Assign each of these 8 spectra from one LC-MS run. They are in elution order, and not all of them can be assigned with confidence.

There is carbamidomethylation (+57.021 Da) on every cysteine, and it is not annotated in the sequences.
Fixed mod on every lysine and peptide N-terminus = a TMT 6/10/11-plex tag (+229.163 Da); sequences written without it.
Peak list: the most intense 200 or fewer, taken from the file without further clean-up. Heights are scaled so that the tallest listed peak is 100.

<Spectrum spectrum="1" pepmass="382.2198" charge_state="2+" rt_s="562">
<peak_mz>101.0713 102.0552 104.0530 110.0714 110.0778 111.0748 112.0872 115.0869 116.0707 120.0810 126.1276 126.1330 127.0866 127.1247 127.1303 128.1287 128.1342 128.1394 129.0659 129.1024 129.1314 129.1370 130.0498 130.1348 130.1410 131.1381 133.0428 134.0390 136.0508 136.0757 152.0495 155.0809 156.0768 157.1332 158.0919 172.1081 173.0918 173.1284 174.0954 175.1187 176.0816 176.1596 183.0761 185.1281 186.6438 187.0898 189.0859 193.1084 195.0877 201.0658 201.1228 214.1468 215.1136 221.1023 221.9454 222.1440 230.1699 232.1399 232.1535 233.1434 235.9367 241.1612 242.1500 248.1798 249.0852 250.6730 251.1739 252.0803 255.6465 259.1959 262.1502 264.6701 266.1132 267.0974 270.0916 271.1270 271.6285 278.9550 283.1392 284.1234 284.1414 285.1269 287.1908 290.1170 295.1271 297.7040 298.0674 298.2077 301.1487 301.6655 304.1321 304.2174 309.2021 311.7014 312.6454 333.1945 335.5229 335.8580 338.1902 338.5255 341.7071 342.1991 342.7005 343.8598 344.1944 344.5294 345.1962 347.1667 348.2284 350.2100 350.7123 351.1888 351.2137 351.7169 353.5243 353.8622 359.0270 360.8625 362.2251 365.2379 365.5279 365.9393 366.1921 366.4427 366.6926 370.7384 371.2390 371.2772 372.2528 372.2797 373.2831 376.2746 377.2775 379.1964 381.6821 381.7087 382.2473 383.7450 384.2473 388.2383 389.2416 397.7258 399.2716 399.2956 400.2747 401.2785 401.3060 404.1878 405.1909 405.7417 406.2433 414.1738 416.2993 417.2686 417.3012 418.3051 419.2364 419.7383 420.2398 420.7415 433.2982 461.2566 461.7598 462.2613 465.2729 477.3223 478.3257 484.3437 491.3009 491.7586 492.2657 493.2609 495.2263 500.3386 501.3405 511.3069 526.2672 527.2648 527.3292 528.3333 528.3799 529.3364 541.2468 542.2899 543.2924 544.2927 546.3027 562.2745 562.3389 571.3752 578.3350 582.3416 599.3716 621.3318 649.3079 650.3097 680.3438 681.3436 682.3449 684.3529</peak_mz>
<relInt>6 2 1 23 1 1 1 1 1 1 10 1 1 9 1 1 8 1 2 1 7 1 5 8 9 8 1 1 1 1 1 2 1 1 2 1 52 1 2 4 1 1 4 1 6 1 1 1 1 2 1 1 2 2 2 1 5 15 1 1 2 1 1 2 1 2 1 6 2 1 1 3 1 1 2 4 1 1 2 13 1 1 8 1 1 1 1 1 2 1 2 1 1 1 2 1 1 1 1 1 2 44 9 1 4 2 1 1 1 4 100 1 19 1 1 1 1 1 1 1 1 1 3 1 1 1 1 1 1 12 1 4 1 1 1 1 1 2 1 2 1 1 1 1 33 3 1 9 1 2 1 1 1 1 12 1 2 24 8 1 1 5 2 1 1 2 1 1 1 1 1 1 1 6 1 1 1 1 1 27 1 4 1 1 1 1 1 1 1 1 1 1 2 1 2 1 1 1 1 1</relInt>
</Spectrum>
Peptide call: none found

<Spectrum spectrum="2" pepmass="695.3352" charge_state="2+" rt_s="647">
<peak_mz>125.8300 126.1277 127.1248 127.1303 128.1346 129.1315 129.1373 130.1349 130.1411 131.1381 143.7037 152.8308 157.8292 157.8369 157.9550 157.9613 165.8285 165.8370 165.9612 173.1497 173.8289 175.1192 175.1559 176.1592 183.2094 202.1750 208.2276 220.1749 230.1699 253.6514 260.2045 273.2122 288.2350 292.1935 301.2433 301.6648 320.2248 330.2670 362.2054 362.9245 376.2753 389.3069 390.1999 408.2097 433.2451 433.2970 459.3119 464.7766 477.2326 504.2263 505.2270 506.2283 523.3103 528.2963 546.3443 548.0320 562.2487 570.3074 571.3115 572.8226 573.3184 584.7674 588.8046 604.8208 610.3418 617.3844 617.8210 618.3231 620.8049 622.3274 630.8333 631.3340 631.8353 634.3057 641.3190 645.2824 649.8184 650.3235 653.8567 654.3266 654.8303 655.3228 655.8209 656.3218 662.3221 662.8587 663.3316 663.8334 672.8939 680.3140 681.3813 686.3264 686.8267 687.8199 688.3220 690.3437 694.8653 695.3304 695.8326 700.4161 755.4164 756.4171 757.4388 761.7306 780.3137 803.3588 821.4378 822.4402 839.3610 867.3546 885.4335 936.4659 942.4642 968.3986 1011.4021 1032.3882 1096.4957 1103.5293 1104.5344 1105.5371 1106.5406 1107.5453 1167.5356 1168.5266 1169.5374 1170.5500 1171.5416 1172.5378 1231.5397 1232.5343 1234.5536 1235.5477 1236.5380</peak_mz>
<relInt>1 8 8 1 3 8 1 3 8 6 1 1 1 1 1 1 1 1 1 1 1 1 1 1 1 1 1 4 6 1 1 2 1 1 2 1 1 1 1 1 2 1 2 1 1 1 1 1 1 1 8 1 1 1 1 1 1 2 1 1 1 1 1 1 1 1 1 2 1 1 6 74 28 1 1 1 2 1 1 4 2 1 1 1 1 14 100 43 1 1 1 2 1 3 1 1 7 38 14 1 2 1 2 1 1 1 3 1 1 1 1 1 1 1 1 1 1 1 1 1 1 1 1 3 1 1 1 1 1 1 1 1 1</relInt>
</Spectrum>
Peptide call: CDGM(+15.99)ASM(+15.99)K
ID confidence: 0.90
Molecular formula: C49[13C]8H98N12[15N]2O19S3
Matched intensity: 57%
From protein: sulfate adenylyltransferase (sat, A0A6P1ZKR7)
Residues: 356-363
Fragment annotation: 126.1277: reporter; 127.1248: reporter; 127.1303: reporter; 128.1346: reporter; 129.1315: reporter; 129.1373: reporter; 130.1349: reporter; 130.1411: reporter; 131.1381: reporter; 230.1699: cleaved tag; 362.2054: a1; 376.2753: y1; 390.1999: b1; 459.3119: y2-CH4SO; 477.2326: a2; 505.2270: b2; 506.2283: b2 13C; 523.3103: y2; 546.3443: y3-CH4SO; 562.2487: b3; 610.3418: y3; 617.3844: y4-CH4SO; 645.2824: b4-CH4SO; 663.3316: prec-CH4SO(2+); 663.8334: prec-CH4SO(2+) 13C; 681.3813: y4; 686.3264: prec-H2O(2+); 686.8267: prec-H2O(2+) 13C; 695.3304: prec(2+); 695.8326: prec(2+) 13C; 780.3137: b5; 803.3588: b6-CH4SO; 821.4378: y6-CH4SO; 822.4402: y6-CH4SO 13C; 839.3610: a6; 867.3546: b6; 885.4335: y6; 936.4659: y7-CH4SO

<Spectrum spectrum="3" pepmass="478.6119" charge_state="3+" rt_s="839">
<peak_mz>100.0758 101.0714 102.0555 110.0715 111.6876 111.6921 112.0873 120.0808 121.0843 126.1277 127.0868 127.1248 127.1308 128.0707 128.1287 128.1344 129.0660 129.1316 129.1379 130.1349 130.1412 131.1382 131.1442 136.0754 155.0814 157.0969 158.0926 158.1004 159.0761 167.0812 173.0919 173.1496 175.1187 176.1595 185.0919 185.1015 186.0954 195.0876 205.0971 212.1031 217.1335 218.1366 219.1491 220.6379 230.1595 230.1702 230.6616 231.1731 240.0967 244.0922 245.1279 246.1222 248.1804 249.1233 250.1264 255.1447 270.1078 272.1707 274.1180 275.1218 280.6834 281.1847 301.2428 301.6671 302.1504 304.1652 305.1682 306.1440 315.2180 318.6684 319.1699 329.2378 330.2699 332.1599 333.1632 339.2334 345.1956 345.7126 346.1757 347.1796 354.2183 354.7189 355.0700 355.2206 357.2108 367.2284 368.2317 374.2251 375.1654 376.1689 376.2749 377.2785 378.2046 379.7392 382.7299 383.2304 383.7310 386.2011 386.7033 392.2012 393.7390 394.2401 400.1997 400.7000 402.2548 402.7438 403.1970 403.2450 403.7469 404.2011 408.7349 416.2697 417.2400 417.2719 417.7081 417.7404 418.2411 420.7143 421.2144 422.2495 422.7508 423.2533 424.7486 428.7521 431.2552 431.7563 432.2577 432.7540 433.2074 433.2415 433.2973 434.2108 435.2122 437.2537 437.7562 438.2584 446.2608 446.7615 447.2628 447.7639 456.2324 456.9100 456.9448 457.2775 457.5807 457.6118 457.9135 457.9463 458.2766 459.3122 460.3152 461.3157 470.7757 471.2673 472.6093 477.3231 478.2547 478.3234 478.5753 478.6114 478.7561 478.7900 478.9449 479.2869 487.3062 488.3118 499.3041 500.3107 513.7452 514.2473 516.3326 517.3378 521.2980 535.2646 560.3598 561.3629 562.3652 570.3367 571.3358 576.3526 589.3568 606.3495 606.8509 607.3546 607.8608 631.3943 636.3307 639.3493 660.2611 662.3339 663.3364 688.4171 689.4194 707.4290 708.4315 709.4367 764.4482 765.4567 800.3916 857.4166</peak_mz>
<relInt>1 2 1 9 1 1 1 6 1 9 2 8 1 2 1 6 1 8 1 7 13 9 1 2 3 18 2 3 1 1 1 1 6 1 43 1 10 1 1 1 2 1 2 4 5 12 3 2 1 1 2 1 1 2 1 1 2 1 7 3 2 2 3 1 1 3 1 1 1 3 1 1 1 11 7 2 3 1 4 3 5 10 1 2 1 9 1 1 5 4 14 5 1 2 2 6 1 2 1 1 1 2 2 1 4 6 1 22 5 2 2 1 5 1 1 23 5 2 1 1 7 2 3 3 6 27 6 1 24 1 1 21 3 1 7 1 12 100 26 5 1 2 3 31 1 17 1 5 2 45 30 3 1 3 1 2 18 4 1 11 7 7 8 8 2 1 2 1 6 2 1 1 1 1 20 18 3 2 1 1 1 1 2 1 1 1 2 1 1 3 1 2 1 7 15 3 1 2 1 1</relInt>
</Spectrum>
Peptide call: no peptide assigned

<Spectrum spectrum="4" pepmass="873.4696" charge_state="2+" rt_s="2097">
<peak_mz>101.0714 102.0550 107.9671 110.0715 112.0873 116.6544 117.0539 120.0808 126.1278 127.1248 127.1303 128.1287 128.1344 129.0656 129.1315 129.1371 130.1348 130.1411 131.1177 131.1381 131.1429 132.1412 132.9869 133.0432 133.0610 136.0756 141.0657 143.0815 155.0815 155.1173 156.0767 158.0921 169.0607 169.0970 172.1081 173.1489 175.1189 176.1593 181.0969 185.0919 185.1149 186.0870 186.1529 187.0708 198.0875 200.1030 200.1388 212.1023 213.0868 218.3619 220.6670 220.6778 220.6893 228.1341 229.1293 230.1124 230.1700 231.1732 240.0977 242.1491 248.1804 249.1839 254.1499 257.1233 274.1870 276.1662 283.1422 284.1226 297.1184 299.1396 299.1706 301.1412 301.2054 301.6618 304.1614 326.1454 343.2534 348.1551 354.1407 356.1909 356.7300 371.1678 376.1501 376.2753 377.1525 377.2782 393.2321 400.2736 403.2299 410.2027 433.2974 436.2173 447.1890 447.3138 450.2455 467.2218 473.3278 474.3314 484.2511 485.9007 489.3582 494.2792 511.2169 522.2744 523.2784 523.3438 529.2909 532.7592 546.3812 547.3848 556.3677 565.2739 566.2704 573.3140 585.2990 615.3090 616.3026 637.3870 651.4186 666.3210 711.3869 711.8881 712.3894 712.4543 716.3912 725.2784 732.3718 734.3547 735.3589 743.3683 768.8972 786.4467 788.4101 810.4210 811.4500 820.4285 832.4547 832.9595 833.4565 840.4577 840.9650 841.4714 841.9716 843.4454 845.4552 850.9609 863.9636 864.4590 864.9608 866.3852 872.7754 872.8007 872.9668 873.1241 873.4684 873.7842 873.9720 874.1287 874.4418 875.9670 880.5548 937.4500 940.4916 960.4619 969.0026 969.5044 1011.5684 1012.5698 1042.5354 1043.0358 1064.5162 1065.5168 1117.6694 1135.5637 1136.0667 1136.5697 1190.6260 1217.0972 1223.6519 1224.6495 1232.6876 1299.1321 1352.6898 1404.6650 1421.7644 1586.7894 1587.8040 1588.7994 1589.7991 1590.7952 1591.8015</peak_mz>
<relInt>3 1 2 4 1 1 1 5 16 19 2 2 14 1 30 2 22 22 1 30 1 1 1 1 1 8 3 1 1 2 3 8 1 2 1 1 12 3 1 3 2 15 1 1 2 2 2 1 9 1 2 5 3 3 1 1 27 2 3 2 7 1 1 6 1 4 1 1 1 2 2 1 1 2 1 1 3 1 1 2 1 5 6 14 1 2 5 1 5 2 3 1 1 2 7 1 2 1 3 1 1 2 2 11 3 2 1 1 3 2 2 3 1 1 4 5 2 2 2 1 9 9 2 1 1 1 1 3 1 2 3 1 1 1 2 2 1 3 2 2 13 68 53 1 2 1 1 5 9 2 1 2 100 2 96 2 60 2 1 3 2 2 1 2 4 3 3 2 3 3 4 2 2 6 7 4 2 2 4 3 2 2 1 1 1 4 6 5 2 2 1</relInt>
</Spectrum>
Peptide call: no peptide assigned

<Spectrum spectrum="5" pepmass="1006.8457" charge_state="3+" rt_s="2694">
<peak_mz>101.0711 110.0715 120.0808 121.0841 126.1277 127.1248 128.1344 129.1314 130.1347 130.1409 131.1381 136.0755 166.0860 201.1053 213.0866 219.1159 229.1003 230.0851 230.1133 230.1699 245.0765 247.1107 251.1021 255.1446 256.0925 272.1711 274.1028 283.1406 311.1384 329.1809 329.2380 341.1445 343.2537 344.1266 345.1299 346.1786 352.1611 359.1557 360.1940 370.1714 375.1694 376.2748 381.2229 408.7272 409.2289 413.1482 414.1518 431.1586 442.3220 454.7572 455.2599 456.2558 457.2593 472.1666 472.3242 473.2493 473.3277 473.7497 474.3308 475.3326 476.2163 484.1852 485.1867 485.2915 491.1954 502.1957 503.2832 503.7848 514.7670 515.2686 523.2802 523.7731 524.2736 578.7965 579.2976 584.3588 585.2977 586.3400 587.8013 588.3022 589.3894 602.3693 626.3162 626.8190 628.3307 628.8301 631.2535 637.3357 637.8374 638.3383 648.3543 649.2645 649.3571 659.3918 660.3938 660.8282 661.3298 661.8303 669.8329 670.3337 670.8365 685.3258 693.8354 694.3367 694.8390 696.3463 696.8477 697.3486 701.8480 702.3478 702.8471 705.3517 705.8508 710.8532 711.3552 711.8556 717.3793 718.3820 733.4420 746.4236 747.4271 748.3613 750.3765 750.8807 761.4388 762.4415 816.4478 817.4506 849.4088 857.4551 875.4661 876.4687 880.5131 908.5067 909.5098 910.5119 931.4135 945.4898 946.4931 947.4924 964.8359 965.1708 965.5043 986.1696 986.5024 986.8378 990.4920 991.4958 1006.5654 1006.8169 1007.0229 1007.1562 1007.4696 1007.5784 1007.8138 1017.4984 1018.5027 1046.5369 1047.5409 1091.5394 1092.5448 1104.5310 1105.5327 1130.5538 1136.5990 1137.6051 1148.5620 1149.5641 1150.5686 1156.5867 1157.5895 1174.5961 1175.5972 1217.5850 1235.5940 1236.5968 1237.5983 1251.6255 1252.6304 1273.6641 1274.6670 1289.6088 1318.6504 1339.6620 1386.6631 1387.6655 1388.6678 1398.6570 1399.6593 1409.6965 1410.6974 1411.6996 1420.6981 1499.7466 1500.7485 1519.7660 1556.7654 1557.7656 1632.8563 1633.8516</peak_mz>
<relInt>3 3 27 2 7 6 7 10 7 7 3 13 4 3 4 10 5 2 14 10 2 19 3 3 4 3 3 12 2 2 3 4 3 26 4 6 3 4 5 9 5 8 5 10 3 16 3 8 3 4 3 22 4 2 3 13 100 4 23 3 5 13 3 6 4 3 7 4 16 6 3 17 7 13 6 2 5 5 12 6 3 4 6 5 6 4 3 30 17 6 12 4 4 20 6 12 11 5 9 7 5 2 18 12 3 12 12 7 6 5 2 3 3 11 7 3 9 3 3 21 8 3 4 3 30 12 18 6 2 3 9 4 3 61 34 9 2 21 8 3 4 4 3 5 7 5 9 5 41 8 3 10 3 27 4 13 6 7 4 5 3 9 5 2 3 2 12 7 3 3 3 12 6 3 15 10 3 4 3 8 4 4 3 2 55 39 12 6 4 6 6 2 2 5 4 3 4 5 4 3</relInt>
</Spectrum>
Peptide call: IAGDMVETQVM(+15.99)VLPGQSPATYEPSPR
ID confidence: 0.99
Molecular formula: C128[13C]4H213N32[15N]O43S2
Matched intensity: 30%
Fragment annotation: 101.0711: imm. Q; 126.1277: reporter; 127.1248: reporter; 128.1344: reporter; 129.1314: reporter; 130.1347: reporter; 130.1409: reporter; 131.1381: reporter; 136.0755: imm. Y; 230.1699: cleaved tag; 255.1446: y2-NH3; 272.1711: y2; 283.1406: int(PGQ); 329.1809: int(TQV); 341.1445: int(ETQ-H2O); 343.2537: b1; 346.1786: int(VM(+15.99)V); 359.1557: int(ETQ); 360.1940: int(M(+15.99)VL); 370.1714: int(PGQS); 375.1694: int(QVM(+15.99)); 456.2558: y4; 457.2593: y4 13C; 476.2163: int(TQVM(+15.99)); 585.2977: y5; 586.3400: b4; 685.3258: y13-NH3(2+); 693.8354: y13(2+); 694.3367: y13(2+) 13C; 694.8390: y13(2+) 13C2; 717.3793: b5; 718.3820: b5 13C; 748.3613: y6; 750.3765: y14(2+); 750.8807: y14(2+) 13C; 816.4478: b6; 817.4506: b6 13C; 849.4088: y7; 945.4898: b7; 946.4931: b7 13C; 947.4924: b7 13C2; 1017.4984: y9; 1018.5027: y9 13C; 1046.5369: b8; 1047.5409: b8 13C; 1104.5310: y10; 1105.5327: y10 13C; 1156.5867: b9-H2O; 1157.5895: b9-H2O 13C; 1174.5961: b9; 1175.5972: b9 13C; 1273.6641: b10; 1274.6670: b10 13C; 1289.6088: y12; 1386.6631: y13; 1387.6655: y13 13C; 1388.6678: y13 13C2; 1420.6981: b11; 1499.7466: y14; 1500.7485: y14 13C; 1519.7660: b12; 1632.8563: b13; 1633.8516: b13 13C

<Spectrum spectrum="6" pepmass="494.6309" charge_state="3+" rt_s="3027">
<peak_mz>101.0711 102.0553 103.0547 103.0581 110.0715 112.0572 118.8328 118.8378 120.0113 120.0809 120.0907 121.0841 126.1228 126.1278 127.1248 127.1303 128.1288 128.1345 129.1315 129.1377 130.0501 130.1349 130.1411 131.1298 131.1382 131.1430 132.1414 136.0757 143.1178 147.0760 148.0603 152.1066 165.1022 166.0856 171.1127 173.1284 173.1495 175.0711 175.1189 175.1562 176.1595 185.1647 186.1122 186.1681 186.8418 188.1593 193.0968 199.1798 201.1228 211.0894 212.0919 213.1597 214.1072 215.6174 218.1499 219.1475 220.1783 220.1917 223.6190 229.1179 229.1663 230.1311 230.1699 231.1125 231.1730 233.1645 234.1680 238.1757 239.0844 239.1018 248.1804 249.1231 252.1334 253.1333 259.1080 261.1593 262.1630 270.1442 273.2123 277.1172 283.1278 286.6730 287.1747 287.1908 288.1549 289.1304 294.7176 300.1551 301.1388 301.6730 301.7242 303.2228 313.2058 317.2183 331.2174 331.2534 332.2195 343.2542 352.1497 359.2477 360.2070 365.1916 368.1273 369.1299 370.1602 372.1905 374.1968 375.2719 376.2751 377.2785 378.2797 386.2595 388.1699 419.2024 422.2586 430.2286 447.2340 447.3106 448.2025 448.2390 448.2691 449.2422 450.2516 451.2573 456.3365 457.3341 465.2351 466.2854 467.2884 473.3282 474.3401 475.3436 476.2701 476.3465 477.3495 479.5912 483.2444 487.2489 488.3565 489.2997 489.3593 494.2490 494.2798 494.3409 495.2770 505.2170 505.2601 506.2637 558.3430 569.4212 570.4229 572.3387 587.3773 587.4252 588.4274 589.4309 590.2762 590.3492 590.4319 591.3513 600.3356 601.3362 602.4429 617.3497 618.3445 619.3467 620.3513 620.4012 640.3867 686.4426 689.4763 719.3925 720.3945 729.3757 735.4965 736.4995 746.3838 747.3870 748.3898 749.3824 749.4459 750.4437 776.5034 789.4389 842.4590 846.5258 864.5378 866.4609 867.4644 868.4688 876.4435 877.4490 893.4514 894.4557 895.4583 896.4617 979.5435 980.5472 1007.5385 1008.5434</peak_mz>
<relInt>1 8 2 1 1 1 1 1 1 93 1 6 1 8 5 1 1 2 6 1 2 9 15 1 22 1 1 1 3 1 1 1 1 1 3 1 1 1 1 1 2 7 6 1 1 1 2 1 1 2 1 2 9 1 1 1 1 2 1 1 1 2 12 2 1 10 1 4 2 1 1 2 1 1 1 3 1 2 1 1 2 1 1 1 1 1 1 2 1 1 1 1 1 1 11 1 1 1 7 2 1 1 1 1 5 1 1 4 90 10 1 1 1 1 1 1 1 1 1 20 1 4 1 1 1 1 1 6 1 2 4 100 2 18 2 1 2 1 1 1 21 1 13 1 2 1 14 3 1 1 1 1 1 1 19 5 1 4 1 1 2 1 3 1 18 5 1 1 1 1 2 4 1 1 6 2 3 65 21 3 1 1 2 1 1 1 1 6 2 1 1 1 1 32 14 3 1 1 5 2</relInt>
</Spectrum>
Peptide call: unassigned

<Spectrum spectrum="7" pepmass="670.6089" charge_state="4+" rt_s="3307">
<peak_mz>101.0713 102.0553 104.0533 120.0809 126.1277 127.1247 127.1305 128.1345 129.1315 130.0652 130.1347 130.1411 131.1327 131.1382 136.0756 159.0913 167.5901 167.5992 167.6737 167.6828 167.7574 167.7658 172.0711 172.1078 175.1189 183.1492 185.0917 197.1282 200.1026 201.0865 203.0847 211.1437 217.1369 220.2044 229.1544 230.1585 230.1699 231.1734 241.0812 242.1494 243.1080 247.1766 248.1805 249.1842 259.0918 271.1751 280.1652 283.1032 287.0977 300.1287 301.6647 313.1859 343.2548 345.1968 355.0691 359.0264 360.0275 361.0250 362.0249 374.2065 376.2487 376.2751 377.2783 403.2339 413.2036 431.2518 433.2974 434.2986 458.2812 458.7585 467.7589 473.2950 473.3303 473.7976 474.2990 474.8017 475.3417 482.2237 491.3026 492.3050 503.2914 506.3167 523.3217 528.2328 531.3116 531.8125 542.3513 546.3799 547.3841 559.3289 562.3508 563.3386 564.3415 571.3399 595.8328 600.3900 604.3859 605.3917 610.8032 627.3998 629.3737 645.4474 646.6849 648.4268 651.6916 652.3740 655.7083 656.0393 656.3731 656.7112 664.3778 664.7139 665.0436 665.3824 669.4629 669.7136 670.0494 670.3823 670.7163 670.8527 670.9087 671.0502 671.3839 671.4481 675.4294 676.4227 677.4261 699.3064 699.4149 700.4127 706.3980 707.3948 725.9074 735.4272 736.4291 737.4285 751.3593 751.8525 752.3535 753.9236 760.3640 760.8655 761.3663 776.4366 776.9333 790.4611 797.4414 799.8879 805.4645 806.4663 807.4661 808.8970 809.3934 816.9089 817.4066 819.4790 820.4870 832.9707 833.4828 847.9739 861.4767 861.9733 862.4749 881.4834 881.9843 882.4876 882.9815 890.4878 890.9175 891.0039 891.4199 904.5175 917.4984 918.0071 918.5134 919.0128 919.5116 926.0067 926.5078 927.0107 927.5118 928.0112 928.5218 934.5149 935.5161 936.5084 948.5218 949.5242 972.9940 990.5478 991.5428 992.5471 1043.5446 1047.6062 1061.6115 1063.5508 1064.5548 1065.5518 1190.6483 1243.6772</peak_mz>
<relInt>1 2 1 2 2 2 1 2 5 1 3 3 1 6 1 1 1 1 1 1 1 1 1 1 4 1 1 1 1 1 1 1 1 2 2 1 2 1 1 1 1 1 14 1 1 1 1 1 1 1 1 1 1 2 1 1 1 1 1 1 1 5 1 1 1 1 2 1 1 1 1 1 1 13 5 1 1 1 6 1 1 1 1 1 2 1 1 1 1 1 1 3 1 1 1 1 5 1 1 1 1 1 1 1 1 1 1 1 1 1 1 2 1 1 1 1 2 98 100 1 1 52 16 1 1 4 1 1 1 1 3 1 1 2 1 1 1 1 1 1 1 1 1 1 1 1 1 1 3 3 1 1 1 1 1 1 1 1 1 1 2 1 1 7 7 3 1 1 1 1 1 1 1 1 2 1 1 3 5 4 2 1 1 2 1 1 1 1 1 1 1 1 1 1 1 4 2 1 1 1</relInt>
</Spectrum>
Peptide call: IYGIEEGNDGNQIIQAMIDK
ID confidence: 0.99
Molecular formula: C111[13C]8H193N27[15N]2O38S
Matched intensity: 15%
Fragment annotation: 101.0713: imm. Q; 102.0553: imm. E; 104.0533: imm. M; 126.1277: reporter; 127.1247: reporter; 127.1305: reporter; 128.1345: reporter; 129.1315: reporter; 130.1347: reporter; 130.1411: reporter; 131.1327: reporter; 131.1382: reporter; 136.0756: imm. Y; 230.1699: cleaved tag; 231.1734: cleaved tag 13C; 287.0977: int(GND); 300.1287: int(GNQ); 313.1859: int(IQA); 343.2548: b1; 376.2751: y1; 377.2783: y1 13C; 458.7585: y6-H2O(2+); 473.2950: y2-H2O; 491.3026: y2; 492.3050: y2 13C; 506.3167: b2; 563.3386: b3; 564.3415: b3 13C; 604.3859: y3; 605.3917: y3 13C; 648.4268: a4; 676.4227: b4; 677.4261: b4 13C; 735.4272: y4; 736.4291: y4 13C; 737.4285: y4 13C2; 805.4645: b5; 806.4663: b5 13C; 807.4661: b5 13C2; 917.4984: y6-NH3; 934.5149: b6; 935.5161: b6 13C; 1047.6062: y7
Apparently also in the isolation window: GIGVAYAEPLYVLGK, 3+, precursor 670.07. Ions: 433.2974: y2; 546.3799: y3; 627.3998: b5; 645.4474: y4; 790.4611: b6; 990.5478: b8

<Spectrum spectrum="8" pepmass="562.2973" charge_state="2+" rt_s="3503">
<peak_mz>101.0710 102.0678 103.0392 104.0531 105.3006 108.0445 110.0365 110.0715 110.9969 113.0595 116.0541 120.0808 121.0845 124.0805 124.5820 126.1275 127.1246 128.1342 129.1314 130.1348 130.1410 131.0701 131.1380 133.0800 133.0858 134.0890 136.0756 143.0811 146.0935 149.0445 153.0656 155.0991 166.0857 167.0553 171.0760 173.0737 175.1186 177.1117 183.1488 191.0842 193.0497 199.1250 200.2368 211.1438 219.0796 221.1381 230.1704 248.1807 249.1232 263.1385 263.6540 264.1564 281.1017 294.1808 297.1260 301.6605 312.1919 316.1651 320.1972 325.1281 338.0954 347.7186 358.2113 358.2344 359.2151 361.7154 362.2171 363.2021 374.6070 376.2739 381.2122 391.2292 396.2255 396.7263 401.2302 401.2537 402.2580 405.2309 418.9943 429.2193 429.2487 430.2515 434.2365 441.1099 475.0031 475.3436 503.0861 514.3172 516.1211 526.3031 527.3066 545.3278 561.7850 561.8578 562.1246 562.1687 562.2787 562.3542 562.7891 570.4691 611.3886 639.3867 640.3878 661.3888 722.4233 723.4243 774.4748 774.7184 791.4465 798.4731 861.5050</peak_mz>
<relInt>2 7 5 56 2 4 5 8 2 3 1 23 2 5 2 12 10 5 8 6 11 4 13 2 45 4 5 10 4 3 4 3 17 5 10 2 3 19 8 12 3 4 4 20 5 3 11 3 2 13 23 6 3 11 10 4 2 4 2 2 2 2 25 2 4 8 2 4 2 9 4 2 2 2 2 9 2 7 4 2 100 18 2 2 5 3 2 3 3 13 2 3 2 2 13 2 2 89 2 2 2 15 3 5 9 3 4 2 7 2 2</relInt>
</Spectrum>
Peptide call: unidentified

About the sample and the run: Sample organism: Oceanidesulfovibrio marinus. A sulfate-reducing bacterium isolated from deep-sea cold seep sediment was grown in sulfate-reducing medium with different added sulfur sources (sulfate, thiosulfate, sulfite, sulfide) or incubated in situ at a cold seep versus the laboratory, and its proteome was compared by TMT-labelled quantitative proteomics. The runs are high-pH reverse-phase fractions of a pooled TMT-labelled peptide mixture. Conditions of this sample: run type: fraction series; strain: CS1; material: cells. Enzymatic digestion was performed using trypsin. The mass spectrometer used was Q Exactive Plus, with HCD as the fragmentation method.